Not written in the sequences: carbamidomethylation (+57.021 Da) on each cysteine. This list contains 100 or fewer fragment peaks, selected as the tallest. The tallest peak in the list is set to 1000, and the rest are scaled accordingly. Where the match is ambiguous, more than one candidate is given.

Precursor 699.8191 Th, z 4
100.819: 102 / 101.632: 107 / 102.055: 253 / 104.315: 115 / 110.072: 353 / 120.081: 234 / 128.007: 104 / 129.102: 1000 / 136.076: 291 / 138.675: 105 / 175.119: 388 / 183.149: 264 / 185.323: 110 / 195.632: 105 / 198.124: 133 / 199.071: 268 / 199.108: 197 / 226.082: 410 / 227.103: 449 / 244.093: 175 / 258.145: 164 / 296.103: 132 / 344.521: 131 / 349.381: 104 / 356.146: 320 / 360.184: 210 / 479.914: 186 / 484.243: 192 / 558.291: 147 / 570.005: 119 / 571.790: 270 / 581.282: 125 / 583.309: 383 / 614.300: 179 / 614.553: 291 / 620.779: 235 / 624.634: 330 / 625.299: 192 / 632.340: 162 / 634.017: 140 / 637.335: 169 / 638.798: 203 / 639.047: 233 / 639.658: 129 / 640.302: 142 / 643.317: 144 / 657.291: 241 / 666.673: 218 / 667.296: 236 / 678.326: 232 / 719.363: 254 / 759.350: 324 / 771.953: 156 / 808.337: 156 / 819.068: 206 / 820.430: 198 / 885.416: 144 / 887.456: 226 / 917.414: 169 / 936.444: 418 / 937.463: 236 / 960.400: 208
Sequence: no peptide assigned

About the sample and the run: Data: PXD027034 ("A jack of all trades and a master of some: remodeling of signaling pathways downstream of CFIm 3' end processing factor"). Species sampled: Homo sapiens. Recorded for this sample: material: cultured cells (cell line). Instrument = Q Exactive HF.